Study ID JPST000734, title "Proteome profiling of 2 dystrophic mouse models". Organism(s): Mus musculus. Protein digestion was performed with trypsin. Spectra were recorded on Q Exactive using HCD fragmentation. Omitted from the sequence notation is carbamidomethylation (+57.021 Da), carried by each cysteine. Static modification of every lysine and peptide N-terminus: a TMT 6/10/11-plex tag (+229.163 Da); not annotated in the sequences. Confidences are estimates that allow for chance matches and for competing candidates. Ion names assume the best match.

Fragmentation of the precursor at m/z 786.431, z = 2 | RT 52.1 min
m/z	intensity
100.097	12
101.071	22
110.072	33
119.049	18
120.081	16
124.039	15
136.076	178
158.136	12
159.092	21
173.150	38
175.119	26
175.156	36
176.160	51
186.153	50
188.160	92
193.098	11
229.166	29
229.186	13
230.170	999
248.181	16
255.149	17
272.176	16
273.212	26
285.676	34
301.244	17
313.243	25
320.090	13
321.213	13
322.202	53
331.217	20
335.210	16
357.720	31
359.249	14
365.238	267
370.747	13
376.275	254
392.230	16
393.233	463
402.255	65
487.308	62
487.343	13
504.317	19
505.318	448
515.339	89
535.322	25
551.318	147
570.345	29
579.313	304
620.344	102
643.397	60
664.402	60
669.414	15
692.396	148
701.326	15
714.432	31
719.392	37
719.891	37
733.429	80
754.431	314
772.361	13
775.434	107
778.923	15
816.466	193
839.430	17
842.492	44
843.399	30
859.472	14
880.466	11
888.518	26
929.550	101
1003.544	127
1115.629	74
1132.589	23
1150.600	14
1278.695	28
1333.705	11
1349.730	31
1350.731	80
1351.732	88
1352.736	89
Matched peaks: [(376.275, "y1 +K"), (505.318, "y2 +E"), (620.344, "y3 +D"), (733.429, "y4 +L"), (880.466, "y5 +M[+15.9949]"), (393.233, "b1 +Y"), (579.313, "b2 +W"), (692.396, "b3 +L"), (839.430, "b4 +M[+15.9949]"), (359.249, "y1-NH3"), (487.308, "y2-H2O"), (816.466, "y5-CH4SO"), (929.550, "y6-CH4SO"), (1115.629, "y7-CH4SO"), (775.434, "b4-CH4SO"), (888.518, "b5-CH4SO"), (1003.544, "b6-CH4SO"), (1132.589, "b7-CH4SO"), (365.238, "a1"), (551.318, "a2"), (664.402, "a3"), (754.431, "p-CH4SO++"), (136.076, "imm. Y"), (159.092, "imm. W"), (230.170, "cleaved tag")]
Hits:
- YWLM[+15.9949]LDEK [confident]
Modified residues: oxidation on M4
Monoisotopic mass: 1570.8471 Da
Matched intensity: 73%
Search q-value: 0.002
Species: Mus musculus
Neutral mass: 1570.847 Da